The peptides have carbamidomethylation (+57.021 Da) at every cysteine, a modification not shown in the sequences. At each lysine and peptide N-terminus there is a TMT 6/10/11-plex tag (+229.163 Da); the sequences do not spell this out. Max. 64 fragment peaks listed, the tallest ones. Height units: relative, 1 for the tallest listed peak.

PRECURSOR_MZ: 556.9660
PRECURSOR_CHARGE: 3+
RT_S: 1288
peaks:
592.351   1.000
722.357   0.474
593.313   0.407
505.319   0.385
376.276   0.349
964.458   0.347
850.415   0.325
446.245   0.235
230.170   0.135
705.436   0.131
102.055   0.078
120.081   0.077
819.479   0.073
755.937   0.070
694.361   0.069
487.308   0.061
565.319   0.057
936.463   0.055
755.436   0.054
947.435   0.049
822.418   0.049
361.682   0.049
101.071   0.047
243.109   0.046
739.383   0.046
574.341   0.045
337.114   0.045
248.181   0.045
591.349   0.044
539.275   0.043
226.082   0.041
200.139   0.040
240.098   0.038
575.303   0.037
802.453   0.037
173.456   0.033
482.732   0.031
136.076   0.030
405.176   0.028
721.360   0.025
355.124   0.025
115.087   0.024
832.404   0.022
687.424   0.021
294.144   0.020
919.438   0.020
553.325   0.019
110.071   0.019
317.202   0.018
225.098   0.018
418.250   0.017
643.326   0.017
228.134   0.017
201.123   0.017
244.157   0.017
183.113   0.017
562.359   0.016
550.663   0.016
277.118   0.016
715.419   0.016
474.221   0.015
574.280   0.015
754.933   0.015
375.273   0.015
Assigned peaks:
immonium Q	101.071
immonium E	102.055
immonium F	120.081
LS-H2O internal	183.113
NL-CO internal	200.139
LS internal	201.123
NL internal	228.134
intact tag	230.170
QN internal	243.109
y2-H2O++	244.157
EF internal	277.118
b1	317.202
y1	376.276
FEQ internal	405.176
a2	418.250
b2	446.245
y2-H2O	487.308
y2	505.319
a3	565.319
y3-H2O	574.341
b3-H2O	575.303
y3	592.351
b3	593.313
y4-H2O	687.424
a4	694.361
y4	705.436
b4	722.357
y5-NH3	802.453
y5	819.479
a5	822.418
b5-H2O	832.404
b5	850.415
a6	936.463
b6-NH3	947.435
b6	964.458
Suggested sequence: SEFEQNLSEK
Estimated confidence: secure, 99%
Calculated monoisotopic mass: 1667.8772 Da; Intensity explained: 85%; Bonds covered: 9 of 9; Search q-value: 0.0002; Protein's organism: Homo sapiens; Observed mass: 1667.876 Da; Order taken from the database: none

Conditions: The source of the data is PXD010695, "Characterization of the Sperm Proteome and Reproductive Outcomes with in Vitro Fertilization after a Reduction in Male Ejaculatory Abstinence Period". The sample derives from Homo sapiens. Conditions of this sample: material: sperm from semen; clinical group: normal. Proteins were digested with trypsin. Recorded with HCD fragmentation (instrument: Orbitrap Fusion).